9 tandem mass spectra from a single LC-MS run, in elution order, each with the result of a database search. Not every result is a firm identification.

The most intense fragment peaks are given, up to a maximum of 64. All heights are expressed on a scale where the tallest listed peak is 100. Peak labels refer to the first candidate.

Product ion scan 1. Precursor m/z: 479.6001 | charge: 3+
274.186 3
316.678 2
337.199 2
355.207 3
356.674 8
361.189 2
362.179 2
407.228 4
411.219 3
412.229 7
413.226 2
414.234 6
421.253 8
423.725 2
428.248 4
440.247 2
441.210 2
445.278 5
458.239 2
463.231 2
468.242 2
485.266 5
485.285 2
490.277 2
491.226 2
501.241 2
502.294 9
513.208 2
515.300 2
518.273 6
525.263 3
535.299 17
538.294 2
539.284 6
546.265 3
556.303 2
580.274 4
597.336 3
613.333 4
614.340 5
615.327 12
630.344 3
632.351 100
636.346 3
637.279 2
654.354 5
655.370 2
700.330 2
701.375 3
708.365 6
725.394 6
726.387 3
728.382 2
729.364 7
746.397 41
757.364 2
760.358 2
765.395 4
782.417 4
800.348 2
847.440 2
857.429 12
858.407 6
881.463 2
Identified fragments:
412.229  y3
654.354  y5
782.417  y6
881.463  y7
428.248  b4
556.303  b5
655.370  b6
636.346  y5-H2O
765.395  y6-NH3
411.219  b4-NH3
538.294  b5-H2O
539.284  b5-NH3
Candidate sequences:
1. KLDAQVQELH[+57.0215]AK (confidence 20%)
2. KLDAQVQE[+57.0215]LHAK (confidence 10%)
3. [+57.0215]-KLDAQVQELHAK (confidence 5%)
These differ only in where the modification sits.

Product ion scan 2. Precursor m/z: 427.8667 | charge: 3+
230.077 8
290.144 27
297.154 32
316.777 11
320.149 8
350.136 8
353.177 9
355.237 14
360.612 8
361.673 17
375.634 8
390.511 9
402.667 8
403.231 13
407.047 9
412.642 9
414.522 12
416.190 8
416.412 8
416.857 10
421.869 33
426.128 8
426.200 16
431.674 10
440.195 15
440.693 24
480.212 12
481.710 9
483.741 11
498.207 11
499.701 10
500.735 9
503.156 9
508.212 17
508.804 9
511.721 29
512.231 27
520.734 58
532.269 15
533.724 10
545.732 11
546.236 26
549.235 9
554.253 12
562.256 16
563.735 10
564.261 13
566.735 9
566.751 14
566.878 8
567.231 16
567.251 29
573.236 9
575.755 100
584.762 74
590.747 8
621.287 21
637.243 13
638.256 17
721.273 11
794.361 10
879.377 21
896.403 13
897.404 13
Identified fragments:
290.144  y2
403.231  y3
532.269  y4
897.404  y7
584.762  y9(2+)
879.377  b7
440.195  b7(2+)
554.253  b9(2+)
498.207  y8-NH3(2+)
575.755  y9-H2O(2+)
431.674  b7-NH3(2+)
545.732  b9-NH3(2+)
421.869  precursor-H2O(3+)
Candidate sequences:
1. LRDMM[+15.9949]SEIDR (confidence 50%)
2. LRDM[+15.9949]MSEIDR (confidence 35%)
These differ only in where the modification sits.
Taxon: Homo sapiens

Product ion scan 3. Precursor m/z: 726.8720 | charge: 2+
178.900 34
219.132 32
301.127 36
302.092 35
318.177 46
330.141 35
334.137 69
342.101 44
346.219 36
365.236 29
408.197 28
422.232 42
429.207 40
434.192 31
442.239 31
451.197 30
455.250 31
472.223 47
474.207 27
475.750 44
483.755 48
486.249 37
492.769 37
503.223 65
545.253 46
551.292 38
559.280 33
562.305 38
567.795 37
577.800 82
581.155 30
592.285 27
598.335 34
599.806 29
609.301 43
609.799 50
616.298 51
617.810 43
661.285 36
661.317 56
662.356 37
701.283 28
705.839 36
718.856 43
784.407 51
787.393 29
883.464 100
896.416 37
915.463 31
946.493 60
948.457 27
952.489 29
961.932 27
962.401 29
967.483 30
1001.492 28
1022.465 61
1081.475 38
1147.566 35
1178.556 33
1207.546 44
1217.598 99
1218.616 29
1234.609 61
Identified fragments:
219.132  y2
598.335  b5
784.407  b7
883.464  b8
442.239  b8(2+)
492.769  b9(2+)
1147.566  b10
1234.609  b11
617.810  b11(2+)
661.317  y12-H2O(2+)
346.219  b3-H2O
483.755  b9-H2O(2+)
Candidate sequences:
1. LLHYAGEVTYSVT (confidence 99%)
Chemical formula: C67H101N15O21
Mass error: -0.1 ppm
Taxon: Homo sapiens
Cleavage: one end was not made by the enzyme

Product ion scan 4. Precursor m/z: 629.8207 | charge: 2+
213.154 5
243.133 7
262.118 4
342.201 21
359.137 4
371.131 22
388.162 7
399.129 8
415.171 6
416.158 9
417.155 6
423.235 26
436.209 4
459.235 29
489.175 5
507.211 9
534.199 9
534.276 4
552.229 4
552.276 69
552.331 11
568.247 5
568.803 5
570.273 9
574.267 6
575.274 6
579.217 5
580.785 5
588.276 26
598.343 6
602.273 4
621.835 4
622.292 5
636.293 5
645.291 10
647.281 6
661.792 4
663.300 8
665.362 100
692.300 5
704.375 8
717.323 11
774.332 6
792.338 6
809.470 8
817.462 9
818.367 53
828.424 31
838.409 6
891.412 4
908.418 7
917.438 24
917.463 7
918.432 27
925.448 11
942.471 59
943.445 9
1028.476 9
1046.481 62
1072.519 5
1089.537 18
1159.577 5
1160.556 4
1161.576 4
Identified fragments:
459.235  y4
588.276  y5
717.323  y6
818.367  y7
917.438  y8
1046.481  y9
1159.577  y10
342.201  b3
570.273  y5-H2O
1028.476  y9-H2O
507.211  internal-TEEF
Candidate sequences:
1. VLEVTEEFGVH (confidence 99%)
Chemical formula: C57H87N13O19
Mass error: +2.2 ppm
Taxon: Homo sapiens
Cleavage: one end was not made by the enzyme

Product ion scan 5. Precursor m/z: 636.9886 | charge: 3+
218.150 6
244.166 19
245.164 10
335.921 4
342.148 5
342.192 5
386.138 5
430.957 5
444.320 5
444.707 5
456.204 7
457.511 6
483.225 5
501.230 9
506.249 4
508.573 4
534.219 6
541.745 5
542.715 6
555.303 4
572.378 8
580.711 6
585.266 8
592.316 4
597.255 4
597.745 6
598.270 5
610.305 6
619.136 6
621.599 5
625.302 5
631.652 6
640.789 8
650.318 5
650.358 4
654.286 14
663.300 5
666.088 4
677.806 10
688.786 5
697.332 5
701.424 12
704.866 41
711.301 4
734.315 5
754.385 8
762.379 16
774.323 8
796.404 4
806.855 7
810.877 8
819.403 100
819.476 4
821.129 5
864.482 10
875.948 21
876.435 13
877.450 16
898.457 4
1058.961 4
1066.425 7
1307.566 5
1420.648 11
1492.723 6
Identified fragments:
218.150  y2
444.320  y4
572.378  y5
701.424  y6
864.482  y7
704.866  y11(2+)
762.379  y12(2+)
819.403  y13(2+)
875.948  y14(2+)
501.230  b4
483.225  b4-H2O
244.166  a2
Candidate sequences:
1. [+57.0215]-TLNDMRQEYEQLIAK (confidence 85%)
Chemical formula: C81H133N23O28S
Mass error: +1.5 ppm
Taxon: Homo sapiens

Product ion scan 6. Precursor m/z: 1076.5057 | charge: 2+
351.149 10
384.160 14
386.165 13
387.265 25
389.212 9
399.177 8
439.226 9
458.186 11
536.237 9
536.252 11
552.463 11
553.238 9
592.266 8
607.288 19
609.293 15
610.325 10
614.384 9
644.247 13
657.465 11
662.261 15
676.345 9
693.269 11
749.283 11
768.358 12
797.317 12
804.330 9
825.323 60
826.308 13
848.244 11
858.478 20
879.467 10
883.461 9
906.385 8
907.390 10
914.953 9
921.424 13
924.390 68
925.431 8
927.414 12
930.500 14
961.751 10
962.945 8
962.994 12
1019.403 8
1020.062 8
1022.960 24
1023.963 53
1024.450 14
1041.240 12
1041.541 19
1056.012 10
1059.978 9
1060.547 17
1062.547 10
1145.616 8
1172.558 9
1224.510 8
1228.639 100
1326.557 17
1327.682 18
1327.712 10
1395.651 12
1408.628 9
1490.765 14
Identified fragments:
387.265  y3
858.478  y7
1060.547  y9
1228.639  y11
1327.712  y12
1490.765  y13
662.261  b8
825.323  b9
924.390  b10
644.247  b8-H2O
906.385  b10-H2O
Candidate sequences:
1. GSC[+57.0215]TAGGAYVPAMADENIIVR (confidence 90%)
Chemical formula: C90H146N26O31S2
Mass error: -5.6 ppm
Taxon: Homo sapiens
Cleavage: one end was not made by the enzyme

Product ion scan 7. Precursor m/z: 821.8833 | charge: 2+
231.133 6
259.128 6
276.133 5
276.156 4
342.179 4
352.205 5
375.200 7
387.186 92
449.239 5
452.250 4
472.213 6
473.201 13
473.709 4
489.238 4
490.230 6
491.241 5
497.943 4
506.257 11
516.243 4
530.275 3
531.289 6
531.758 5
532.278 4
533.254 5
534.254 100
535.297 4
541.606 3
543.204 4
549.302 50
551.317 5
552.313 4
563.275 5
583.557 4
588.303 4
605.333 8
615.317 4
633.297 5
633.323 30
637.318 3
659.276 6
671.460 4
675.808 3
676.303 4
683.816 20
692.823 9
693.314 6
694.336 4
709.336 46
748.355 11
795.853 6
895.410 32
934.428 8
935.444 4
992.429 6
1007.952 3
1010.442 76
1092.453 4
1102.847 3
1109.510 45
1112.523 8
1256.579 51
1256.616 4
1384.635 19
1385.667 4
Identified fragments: -
Candidate sequences: no confident match

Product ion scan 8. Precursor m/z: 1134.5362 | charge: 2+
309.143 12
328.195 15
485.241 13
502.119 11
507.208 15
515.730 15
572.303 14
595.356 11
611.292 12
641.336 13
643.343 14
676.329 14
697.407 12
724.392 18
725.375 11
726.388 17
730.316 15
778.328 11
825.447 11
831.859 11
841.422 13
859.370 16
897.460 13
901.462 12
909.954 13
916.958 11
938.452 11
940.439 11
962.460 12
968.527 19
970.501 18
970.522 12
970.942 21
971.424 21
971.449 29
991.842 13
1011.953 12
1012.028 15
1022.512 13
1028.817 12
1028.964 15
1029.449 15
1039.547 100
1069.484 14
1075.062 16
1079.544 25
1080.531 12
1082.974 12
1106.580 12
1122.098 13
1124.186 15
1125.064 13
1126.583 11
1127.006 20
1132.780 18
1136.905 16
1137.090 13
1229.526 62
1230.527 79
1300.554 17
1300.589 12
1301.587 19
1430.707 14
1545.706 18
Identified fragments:
730.316  y6
859.370  y7
1229.526  y10
1300.554  y11
970.942  y17(2+)
595.356  b6
724.392  b7
968.527  b9
1039.547  b10
938.452  b17(2+)
641.336  internal-PLGEML
971.449  y17(2+) isotope
1230.527  y10 isotope
Candidate sequences:
1. LVDPLGEMLAPSWEEHATC[+57.0215]L (confidence 90%)
Chemical formula: C100H154N24O32S2
Mass error: -1.1 ppm
Taxon: Homo sapiens
Cleavage: one end was not made by the enzyme

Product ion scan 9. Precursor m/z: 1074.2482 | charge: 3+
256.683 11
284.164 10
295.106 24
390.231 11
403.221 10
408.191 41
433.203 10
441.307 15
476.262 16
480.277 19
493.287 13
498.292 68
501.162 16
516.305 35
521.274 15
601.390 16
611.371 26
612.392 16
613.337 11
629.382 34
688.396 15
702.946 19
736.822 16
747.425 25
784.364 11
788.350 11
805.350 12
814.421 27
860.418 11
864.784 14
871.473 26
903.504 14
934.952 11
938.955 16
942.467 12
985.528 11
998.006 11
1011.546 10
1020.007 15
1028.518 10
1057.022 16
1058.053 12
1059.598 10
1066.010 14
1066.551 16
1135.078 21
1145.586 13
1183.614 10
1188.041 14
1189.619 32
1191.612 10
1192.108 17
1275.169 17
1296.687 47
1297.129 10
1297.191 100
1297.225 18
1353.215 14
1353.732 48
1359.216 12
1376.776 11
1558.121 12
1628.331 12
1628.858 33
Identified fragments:
1057.022  y18(2+)
1135.078  y20(2+)
1191.612  y21(2+)
1296.687  y23(2+)
1353.215  y24(2+)
403.221  b4
516.305  b5
629.382  b6
284.164  b3-H2O
498.292  b5-H2O
611.371  b6-H2O
601.390  a6
441.307  internal-LTLI
1192.108  y21(2+) isotope
1297.191  y23(2+) isotope
Candidate sequences:
1. STLTLIPLLGVH[+57.0215]EVVFAFVTDEHAQGTLR (confidence 15%)
2. STLTLIPLLGVHEVVFAFVTDEH[+57.0215]AQGTLR (confidence 15%)
These differ only in where the modification sits.

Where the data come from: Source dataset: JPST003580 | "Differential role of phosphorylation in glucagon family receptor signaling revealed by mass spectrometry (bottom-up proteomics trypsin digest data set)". The sample was sourced from Homo sapiens. Recorded for this sample: strain: FreeStyle 293-F; material: cells; treatment: glucagon (1-29); dose: 1 µM; time: 10 min. Digestion enzyme: trypsin.